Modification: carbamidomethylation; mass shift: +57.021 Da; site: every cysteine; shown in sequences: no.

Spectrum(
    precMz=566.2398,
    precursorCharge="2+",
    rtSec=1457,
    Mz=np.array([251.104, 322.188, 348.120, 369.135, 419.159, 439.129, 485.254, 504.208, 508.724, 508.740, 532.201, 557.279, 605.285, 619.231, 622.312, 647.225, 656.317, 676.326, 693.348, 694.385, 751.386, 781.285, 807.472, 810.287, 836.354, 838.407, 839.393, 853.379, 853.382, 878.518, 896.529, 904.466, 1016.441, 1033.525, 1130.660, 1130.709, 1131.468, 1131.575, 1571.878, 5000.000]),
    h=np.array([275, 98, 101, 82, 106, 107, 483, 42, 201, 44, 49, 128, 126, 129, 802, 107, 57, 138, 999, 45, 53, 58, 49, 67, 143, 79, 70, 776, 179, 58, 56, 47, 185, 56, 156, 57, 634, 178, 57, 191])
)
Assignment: DYCAHYFR, near certain, 99%
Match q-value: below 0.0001
Precursor neutral mass: 1130.465 Da
Residues the ladder does not order: F7-R8
Matched peaks: {"y2": 322.188, "y3": 485.254, "y4": 622.312, "y5": 693.348, "y6": 853.379, "y7": 1016.441, "y7++": 508.724, "b3": 439.129, "b5": 647.225, "b6": 810.287, "y4-NH3": 605.285, "y5-NH3": 676.326, "y6-NH3": 836.354, "a2": 251.104, "a5": 619.231, "precursor": 1131.468, "int(CAH)": 369.135, "int(YCAH)": 532.201}

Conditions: Sample origin: Adineta vaga. Experimental condition: material: whole animal soluble protein extract. Protein cleavage by trypsin. Data acquired on timsTOF Pro.